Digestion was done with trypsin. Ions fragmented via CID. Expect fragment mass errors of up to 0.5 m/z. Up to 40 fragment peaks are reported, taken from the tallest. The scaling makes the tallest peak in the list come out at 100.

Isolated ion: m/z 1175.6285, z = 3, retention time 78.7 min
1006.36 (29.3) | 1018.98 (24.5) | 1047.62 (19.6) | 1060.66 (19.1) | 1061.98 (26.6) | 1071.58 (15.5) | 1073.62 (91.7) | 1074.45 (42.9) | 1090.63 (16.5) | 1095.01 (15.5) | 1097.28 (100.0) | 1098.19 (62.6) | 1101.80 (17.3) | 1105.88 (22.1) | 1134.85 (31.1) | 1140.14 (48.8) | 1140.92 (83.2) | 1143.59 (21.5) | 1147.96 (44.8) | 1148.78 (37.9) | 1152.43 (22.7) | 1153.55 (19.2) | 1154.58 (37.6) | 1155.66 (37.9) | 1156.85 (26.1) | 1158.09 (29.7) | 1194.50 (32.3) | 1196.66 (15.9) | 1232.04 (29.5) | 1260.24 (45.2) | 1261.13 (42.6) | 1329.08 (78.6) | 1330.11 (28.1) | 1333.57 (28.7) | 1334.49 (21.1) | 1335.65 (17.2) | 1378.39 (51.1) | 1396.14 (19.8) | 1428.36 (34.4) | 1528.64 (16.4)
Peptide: [Carbamidomethyl]-GENLSLVVHGPGDIRLENYPIPELGPNDVLLK
Conf.: 30%
Precursor neutral mass: 3523.864 Da
Assignments:
b9	1006.36
y19²⁺ or y10	1097.28
y20²⁺	1154.58
y11	1194.50
y22²⁺	1232.04
y23²⁺	1260.24
y24²⁺	1329.08
y25²⁺	1378.39